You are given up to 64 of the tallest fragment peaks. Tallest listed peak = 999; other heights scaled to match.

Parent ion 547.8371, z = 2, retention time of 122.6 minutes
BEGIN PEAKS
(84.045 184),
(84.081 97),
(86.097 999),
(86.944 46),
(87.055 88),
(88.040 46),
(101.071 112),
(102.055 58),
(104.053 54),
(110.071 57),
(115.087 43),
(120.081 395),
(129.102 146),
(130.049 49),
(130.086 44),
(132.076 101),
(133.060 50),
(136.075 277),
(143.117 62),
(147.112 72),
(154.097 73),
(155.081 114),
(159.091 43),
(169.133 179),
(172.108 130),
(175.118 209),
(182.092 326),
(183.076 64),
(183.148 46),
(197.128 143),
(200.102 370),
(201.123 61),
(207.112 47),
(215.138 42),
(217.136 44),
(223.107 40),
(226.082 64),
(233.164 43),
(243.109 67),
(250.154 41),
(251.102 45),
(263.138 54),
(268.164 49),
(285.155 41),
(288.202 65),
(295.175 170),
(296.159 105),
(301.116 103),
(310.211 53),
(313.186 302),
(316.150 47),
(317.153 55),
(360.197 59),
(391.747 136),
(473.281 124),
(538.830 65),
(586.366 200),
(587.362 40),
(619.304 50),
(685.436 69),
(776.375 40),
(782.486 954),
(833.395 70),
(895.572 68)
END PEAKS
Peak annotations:
175.118	y1
360.197	y3
473.281	y4
586.366	y5
685.436	y6
782.486	y7
391.747	y7^2
895.572	y8
200.102	b2
313.186	b3
182.092	b2-18
183.076	b2-17
295.175	b3-18
296.159	b3-17
101.071	a1
172.108	a2
538.830	parent-18^2
169.133	int PV-28
197.128	int PV
310.211	int IPV
84.045	immonium Q-17
86.097	immonium L/I
Peptide: QAIPVILQGR, 99%
Calculated monoisotopic mass: 1093.6608 Da | Precursor error: -1.0 ppm | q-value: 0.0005 | Observed mass: 1093.660 Da | Cleavage: one end was not made by the enzyme | Order taken from the database: Q1-A2, Q8-G9

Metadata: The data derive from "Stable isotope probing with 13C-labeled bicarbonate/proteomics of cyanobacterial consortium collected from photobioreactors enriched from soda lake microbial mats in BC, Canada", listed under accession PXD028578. This one is from Phormidium sp. OSCR. Experimental condition: material: cell pellet; treatment: 13C-bicarbonate (2% 13C); setting: stirred photobioreactor, 16:8 h light:dark. The sample was digested using trypsin. Precursors were fragmented using HCD; instrument: Q Exactive.